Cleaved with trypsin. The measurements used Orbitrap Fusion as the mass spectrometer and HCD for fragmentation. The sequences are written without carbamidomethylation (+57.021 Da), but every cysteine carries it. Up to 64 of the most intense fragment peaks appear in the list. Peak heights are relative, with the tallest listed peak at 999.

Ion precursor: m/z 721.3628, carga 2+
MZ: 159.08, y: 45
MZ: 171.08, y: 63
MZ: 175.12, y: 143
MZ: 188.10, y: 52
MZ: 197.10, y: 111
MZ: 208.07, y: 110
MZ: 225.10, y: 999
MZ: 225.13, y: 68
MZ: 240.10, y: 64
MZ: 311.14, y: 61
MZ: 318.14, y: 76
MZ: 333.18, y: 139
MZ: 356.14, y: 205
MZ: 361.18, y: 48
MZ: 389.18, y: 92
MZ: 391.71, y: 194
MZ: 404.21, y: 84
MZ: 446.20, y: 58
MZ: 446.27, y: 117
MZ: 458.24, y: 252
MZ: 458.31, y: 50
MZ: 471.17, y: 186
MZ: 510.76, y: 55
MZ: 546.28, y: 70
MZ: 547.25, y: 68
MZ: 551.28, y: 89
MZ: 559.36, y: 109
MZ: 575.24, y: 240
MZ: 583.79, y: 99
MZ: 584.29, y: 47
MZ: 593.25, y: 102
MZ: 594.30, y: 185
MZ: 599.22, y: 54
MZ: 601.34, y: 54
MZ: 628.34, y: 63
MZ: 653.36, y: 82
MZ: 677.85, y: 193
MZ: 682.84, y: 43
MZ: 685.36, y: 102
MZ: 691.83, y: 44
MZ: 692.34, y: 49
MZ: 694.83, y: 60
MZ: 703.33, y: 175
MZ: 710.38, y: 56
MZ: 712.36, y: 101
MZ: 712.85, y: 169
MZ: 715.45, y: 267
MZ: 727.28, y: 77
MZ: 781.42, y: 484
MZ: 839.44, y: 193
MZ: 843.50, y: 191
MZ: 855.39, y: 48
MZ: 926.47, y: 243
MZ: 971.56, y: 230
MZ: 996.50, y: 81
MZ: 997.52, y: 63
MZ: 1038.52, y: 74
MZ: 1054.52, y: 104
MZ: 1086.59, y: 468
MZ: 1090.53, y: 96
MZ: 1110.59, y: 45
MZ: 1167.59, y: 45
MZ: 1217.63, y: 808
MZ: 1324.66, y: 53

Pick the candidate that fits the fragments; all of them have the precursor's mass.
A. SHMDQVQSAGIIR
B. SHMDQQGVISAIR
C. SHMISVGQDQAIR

The answer is B. Matched fragment ions of the b and y series: 11 for A, 14 for B and 6 for C.

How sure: very strong, 99%
Annotated peaks:
- 175.12: y1+ +R
- 446.27: y4+ +SAI
- 559.36: y5+ +I
- 715.45: y7+ +GV
- 843.50: y8+ +Q
- 971.56: y9+ +Q
- 1086.59: y10+ +D
- 1217.63: y11+ +M
- 677.85: y12++ +H
- 225.10: b2+ +SH
- 356.14: b3+ +M
- 471.17: b4+ +D
- 599.22: b5+ +Q
- 727.28: b6+ +Q
- 197.10: a2+
- 712.36: p-H2O++
- 712.85: p-NH3++
- 159.08: int. SA